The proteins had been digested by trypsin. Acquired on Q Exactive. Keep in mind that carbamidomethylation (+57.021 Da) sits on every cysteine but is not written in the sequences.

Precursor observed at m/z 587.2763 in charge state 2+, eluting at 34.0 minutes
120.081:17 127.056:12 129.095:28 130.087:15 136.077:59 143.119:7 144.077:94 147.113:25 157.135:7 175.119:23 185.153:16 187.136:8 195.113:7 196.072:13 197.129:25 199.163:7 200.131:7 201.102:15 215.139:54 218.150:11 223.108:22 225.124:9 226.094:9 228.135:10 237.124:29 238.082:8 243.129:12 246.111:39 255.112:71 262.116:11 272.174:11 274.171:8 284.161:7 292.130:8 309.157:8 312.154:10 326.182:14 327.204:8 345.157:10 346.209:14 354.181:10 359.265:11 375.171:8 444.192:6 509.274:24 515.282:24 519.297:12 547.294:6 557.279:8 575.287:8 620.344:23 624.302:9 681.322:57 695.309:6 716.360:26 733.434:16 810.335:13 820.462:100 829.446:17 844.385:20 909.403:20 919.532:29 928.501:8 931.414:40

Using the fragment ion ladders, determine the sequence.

With m/z 587.2763 and charge 2+, the precursor has a neutral mass of 1172.538 Da.

y ladder, starting at 19.018 for water plus a proton, read from the C-terminus:
y1 147.113: +128.095 = K
y2 218.150: +71.037 = A
y(n) 346.209: +128.059 = a gap (could be Q, or A + G, in either order)
y(n) 509.274: +163.065 = Y
y(n) 624.302: +115.028 = D
y(n) 681.322: +57.020 = G
y(n) 844.385: +163.063 = Y
y(n) 931.414: +87.029 = S
Last y ion to MH+: 242.13 = a gap (could be E + L/I, or K + N, in either order)

Partial sequence: [gap 242.13]SYGDY[gap 128.059]AK.

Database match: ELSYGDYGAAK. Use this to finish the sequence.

- EL: calculated 242.127, observed 242.13
- GA: calculated 128.059, observed 128.059
The whole peptide comes to 1172.535 Da, against 1172.538 measured.

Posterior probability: 99%
Fragment assignments:
imm Y 136.077
y7+ 681.322
a2+ 215.139
y9+ 931.414
y1+ 147.113
y5+ 509.274
y8+ 844.385
y1-NH3+ 130.087
y4+ 346.209
b7-H2O+ 810.335
y2+ 218.150
b3-H2O+ 312.154
y6+ 624.302
b2-H2O+ 225.124
internal YGA 292.130